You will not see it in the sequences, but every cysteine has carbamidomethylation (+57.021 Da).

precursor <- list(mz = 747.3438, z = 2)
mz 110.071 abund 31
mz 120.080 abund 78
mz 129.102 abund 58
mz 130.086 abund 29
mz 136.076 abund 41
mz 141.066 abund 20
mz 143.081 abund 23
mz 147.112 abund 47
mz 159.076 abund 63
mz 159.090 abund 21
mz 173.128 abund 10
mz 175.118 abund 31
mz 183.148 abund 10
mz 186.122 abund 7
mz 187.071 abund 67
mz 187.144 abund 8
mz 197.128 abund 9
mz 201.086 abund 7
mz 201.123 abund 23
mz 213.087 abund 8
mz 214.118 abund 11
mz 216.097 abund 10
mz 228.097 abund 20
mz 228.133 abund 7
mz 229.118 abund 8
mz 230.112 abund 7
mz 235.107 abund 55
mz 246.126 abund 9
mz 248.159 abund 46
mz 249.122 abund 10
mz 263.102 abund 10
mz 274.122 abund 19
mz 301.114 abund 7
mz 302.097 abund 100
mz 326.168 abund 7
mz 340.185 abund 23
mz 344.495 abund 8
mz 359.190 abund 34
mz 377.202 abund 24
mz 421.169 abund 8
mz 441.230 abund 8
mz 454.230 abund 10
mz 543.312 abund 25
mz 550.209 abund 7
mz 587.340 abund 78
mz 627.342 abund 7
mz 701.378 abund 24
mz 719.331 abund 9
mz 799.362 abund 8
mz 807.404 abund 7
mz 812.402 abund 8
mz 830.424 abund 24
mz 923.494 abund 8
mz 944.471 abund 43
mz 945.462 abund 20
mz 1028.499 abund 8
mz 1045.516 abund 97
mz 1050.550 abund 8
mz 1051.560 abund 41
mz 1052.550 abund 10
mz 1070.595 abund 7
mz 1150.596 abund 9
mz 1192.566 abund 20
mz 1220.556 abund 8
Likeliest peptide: N[Deamidated]ADFTNENPLETK [very high]
Modified residues: deamidation on N1
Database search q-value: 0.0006
Observed mass: 1492.673 Da
Stretches of unproven order: N1-A2, P9-L10
Peak assignments: 120.08 = imm(F), 129.10 = y1-H2O+, 130.09 = y1-NH3+, 147.11 = y1+, 159.08 = a2+, 187.07 = b2+, 216.10 = int TN, 235.11 = int DF-CO, 248.16 = y2+, 249.12 = int FT, 263.10 = int DF, 302.10 = b3+, 340.19 = int PLE, 359.19 = y3-H2O+, 377.20 = y3+, 441.23 = int PLET, 454.23 = int ENPL, 550.21 = b5+, 587.34 = y5+, 701.38 = y6+, 812.40 = y7-H2O+, 830.42 = y7+, 944.47 = y8+, 1028.50 = y9-NH3+, 1045.52 = y9+, 1192.57 = y10+

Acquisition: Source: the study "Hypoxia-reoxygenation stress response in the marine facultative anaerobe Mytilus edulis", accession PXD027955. This one is from Mytilus edulis. Recorded for this sample: material: digestive gland mitochondria; extract: phosphoprotein enrichment; treatment: hypoxia-reoxygenation (10 min anoxia, 15 min reoxygenation). The digestion used trypsin. Mass spectrometer used: Q Exactive.